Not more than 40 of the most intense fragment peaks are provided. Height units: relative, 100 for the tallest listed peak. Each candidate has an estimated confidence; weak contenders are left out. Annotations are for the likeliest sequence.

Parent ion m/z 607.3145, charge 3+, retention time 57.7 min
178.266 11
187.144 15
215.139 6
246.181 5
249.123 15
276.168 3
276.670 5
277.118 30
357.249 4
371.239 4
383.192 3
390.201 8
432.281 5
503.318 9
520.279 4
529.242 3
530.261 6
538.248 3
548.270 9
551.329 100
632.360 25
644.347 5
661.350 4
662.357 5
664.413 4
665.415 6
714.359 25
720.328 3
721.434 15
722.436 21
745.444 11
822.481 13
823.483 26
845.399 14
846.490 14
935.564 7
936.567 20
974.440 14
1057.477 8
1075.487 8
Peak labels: 187.144 is a2; 215.139 is b2; 246.181 is y2; 371.239 is b3; 432.281 is y4; 503.318 is y5; 529.242 is b9-18^2+; 538.248 is b9^2+; 632.360 is y6; 714.359 is b6; 745.444 is y7; 845.399 is b7; 846.490 is y8; 974.440 is b8; 1057.477 is b9-18; 1075.487 is b9
Putative peptide: TIRPMDMETIEASVVK
Match probability: 99%
Molecular formula: C77H134N20O26S2
Theoretical neutral mass: 1818.9220 Da
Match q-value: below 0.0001
Protein match: Pyruvate dehydrogenase E1 component subunit beta (PDHB, A0A2I3MKY6)
Location: 270-285
Residues whose order the peaks leave open: T1-I2, P4-D6, S13-V14, V15-K16

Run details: Sample conditions: organism: Papio (baboon). For digestion, trypsin was used. Instrument used: Orbitrap Fusion Lumos. Fragmentation used: HCD.